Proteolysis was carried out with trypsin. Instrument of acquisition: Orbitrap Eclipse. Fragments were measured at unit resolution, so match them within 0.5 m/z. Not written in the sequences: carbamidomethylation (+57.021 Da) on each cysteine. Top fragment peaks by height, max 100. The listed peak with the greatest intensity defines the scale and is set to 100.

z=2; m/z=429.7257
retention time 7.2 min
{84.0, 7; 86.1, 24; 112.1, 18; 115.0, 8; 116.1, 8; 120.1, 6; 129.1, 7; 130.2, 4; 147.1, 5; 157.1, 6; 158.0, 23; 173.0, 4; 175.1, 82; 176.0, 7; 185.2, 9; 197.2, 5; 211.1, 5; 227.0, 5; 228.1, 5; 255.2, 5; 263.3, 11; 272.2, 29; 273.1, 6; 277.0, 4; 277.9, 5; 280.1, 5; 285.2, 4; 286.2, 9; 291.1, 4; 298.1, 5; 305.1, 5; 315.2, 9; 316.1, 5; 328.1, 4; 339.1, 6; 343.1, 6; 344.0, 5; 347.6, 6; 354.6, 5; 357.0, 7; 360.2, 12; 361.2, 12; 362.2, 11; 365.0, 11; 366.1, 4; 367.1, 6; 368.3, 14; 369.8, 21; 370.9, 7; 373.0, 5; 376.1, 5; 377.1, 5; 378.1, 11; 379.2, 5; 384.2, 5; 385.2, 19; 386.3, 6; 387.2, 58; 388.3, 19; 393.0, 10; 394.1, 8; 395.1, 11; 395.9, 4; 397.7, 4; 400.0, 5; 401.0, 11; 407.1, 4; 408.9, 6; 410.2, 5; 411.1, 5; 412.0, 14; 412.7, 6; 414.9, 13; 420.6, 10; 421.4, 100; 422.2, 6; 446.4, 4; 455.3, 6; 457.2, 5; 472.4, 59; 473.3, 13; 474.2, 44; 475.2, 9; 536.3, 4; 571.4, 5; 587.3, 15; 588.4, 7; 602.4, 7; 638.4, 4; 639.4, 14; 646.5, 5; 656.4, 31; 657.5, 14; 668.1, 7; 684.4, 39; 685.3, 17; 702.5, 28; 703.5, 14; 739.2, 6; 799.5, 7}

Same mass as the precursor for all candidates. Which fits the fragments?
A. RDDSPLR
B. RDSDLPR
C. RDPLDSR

Answer: A

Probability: 99%
Annotated peaks: 175.1 y1; 385.2 y3; 472.4 y4; 587.3 y5; 702.5 y6; 272.2 b2; 387.2 b3; 474.2 b4; 571.4 b5; 684.4 b6; 157.1 y1-18; 368.3 y3-17; 455.3 y4-17; 255.2 b2-17; 457.2 b4-17; 129.1 a1; 86.1 L/I immonium; 386.3 y3+i; 388.3 b3+i; 473.3 y4+i; 475.2 b4+i; 588.4 y5+i; 703.5 y6+i